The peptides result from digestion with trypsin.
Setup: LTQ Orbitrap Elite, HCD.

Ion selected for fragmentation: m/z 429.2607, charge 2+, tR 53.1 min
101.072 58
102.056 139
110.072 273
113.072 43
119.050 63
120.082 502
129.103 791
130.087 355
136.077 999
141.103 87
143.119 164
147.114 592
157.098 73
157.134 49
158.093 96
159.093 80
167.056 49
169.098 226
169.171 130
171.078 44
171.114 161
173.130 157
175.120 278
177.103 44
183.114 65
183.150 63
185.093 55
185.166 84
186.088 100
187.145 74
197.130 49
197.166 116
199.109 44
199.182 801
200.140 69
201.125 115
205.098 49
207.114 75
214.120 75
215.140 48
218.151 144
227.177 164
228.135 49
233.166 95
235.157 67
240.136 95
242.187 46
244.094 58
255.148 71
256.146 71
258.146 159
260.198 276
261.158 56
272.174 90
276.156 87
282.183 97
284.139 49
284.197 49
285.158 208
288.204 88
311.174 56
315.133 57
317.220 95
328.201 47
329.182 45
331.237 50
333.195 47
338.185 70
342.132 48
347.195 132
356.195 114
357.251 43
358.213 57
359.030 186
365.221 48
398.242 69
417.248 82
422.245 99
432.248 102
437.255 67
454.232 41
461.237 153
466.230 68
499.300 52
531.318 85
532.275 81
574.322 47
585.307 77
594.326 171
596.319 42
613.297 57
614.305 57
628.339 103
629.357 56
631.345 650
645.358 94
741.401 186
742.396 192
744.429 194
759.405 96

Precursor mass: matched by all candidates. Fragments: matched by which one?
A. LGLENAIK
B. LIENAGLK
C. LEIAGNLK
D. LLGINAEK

Candidate D: LLGINAEK. The number of matched b and y ions is 7 for A, 6 for B, 3 for C and 9 for D.

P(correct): 0.99
Assigned peaks: 102.056 imm(E), 129.103 y1-H2O, 130.087 y1-NH3, 147.114 y1, 199.182 a2, 227.177 b2, 258.146 y2-H2O, 276.156 y2, 284.197 b3, 285.158 internal-GIN, 315.133 internal-NAE, 329.182 y3-H2O, 347.195 y3, 356.195 internal-GINA, 398.242 internal-LGIN, 461.237 y4, 574.322 y5, 631.345 y6, 744.429 y7